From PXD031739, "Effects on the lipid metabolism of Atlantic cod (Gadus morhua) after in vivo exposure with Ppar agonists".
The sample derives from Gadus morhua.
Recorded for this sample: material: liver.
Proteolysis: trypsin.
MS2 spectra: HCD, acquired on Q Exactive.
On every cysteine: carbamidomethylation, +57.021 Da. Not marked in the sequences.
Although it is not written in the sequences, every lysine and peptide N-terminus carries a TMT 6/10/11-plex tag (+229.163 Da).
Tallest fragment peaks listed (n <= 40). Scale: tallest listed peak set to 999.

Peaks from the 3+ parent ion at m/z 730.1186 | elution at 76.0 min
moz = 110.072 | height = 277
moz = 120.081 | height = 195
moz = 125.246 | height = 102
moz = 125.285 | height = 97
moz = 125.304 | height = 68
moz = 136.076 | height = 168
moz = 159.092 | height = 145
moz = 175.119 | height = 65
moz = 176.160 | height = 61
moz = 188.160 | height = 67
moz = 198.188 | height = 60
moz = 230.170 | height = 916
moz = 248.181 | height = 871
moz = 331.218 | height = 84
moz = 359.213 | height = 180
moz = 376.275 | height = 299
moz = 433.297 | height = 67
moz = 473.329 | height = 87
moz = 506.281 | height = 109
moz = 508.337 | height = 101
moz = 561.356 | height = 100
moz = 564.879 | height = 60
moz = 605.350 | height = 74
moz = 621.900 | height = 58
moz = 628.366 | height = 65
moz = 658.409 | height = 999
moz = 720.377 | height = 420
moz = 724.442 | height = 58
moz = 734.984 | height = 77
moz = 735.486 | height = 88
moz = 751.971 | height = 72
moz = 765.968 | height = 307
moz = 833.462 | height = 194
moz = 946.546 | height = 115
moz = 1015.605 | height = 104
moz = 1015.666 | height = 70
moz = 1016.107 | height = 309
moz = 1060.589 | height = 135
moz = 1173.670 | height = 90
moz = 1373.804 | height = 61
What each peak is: 120.08 immonium F, 230.17 tag ion, 331.22 a1, 359.21 b1, 376.28 y1, 506.28 b2, 508.34 y5^2, 561.36 y3, 564.88 y6^2, 605.35 b3, 621.90 y7^2, 658.41 y4, 720.38 b4, 724.44 precursor-NH3^3, 734.98 y9^2, 735.49 y9^2 13C, 765.97 b9^2, 833.46 b5, 946.55 b6, 1015.67 y5, 1060.59 b7, 1173.67 b8
Ranked matches:
1. EFVDLLNLKPGQK | confident
Modified residues: only the fixed ones
Calculated mass: 2187.3236 Da
Precursor error: +4.7 ppm
Residues the ladder does not order: G11-Q12